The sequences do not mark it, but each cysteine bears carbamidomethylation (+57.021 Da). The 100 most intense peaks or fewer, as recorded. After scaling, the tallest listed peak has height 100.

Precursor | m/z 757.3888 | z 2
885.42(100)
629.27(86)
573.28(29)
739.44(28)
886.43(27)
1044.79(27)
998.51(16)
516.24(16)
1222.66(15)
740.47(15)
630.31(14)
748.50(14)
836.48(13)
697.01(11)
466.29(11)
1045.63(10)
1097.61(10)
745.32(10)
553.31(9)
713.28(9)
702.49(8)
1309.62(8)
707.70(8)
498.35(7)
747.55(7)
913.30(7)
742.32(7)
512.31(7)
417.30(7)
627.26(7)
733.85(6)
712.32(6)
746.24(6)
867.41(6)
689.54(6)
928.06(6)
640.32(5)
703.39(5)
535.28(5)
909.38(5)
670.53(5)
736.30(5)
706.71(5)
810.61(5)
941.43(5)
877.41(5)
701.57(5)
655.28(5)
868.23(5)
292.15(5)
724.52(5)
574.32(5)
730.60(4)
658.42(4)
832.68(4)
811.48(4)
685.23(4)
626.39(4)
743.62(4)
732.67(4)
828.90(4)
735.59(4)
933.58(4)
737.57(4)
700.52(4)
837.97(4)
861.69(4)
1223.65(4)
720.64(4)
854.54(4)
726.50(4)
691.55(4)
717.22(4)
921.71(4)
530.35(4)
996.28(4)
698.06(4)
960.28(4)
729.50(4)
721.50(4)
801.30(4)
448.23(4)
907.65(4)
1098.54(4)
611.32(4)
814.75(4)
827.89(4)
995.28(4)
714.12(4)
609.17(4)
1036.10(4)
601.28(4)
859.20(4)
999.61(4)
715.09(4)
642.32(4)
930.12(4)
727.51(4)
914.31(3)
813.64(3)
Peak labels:
y2 292.15
y5 573.28
y8 885.42
y9 998.51
y10 1097.61
b4 417.30
b5 516.24
b6 629.27
b8 854.54
b9 941.43
b12 1222.66
b13 1309.62
y6-H2O 642.32
y8-H2O 867.41
b6-H2O 611.32
b8-H2O 836.48
a6 601.28
b7-H2O or y7-H2O 739.44
p-H2O++ 748.50
y5 isotope 574.32
b6 isotope 630.31
y8 isotope 886.43
y9 isotope 999.61
y10 isotope 1098.54
b12 isotope 1223.65
First choice: AMDVVLQPSPALSW - confident
Formula: C69H108N16O20S; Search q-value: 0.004; Source protein: Lysosomal alpha-glucosidase (GAA, P10253); Location: 317-330; Taxon: Homo sapiens; Peptide ends: one end was not made by the enzyme

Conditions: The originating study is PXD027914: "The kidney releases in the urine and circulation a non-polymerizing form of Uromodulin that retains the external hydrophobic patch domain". Sample source (organism): Homo sapiens. Conditions of this sample: method: Orbitrap Fusion Lumos, chymotrypsin digest, CID. Protein cleavage by chymotrypsin. Fragmentation: CID. Expect fragment mass errors of up to 0.5 m/z.